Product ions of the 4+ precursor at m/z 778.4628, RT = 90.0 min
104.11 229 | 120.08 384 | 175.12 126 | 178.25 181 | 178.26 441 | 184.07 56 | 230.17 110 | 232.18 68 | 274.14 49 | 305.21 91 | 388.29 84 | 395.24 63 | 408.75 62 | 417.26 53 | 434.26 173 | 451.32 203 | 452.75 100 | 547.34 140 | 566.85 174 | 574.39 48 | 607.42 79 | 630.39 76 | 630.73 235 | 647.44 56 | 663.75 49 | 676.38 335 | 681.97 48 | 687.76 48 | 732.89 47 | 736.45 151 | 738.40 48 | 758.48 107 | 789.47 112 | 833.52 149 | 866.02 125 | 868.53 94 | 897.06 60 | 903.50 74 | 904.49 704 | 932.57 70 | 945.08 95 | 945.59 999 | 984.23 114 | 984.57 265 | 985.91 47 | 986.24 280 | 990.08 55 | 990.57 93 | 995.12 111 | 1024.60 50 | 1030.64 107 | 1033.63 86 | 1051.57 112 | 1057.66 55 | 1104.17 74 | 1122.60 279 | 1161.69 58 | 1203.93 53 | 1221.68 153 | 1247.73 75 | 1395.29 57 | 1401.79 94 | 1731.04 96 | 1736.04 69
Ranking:
1. [TMTpro]-EIELDFAVPLK[TMTpro]DVTVPEK[TMTpro]R (0.99)
Modifications: a TMTpro tag on the N-terminus, a TMTpro tag on K11 and a TMTpro tag on K18
Molecular formula: C124[13C]21H239N27[15N]6O40
Precursor mass error: +0.4 ppm
Explained intensity: 58%
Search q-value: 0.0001
Precursor neutral mass: 3109.822 Da
Residues whose order the peaks leave open: L10-K11, T14-V15, P16-E17
Fragment matches:
120.08,immonium F
175.12,y(1)
305.21,tag ion
408.75,y(4)-NH3 2+
417.26,y(4) 2+
434.26,b(1)
547.34,b(2)
566.85,y(7) 2+
607.42,y(2)
630.73,y(11) 3+
663.75,y(12) 3+
676.38,b(3)
758.48,internal PLK[TMTpro]D
789.47,b(4)
833.52,y(4)
897.06,y(10) 2+
904.49,b(5)
945.59,y(11) 2+
990.08,b(12) 2+
990.57,b(12) 2+ iso1
995.12,y(12) 2+
1030.64,y(13) 2+
1033.63,y(6)
1051.57,b(6)
1104.17,y(14) 2+
1122.60,b(7)
1161.69,y(15) 2+
1221.68,b(8)
1247.73,y(8)

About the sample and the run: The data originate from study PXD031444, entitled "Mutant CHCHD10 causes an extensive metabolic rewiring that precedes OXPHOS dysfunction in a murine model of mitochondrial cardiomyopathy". Origin (species): Mus musculus. Conditions of this sample: material: heart. The digesting enzyme was trypsin. The measurements used Orbitrap Fusion Lumos as the mass spectrometer and HCD for fragmentation.